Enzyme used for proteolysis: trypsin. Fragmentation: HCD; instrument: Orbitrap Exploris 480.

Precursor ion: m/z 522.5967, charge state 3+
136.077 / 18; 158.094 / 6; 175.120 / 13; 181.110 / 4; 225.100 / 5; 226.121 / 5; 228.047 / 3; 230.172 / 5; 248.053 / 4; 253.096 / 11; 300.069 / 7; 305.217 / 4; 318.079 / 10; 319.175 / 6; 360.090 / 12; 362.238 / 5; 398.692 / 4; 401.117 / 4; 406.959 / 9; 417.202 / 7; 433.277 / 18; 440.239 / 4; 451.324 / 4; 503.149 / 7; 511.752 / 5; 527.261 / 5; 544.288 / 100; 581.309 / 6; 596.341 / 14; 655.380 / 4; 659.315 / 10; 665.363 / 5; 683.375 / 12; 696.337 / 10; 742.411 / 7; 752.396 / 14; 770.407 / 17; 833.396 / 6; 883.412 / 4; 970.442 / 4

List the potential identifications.
[TMTpro]-GAYSSHDPQGSR (near certain)

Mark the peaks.
136.077 imm Y
158.094 y1-NH3+
175.120 y1+
225.100 int(SH)
226.121 int(PQ)
253.096 int(HD)
305.217 intact tag
319.175 y3+
362.238 b1+
398.692 y7++
433.277 b2+
511.752 b7++
527.261 y5-NH3+
544.288 y5+
596.341 b3+
655.380 a4+
659.315 y6+
665.363 b4-H2O+
683.375 b4+
696.337 b11++
742.411 a5+
752.396 b5-H2O+
770.407 b5+
883.412 y8+
970.442 y9+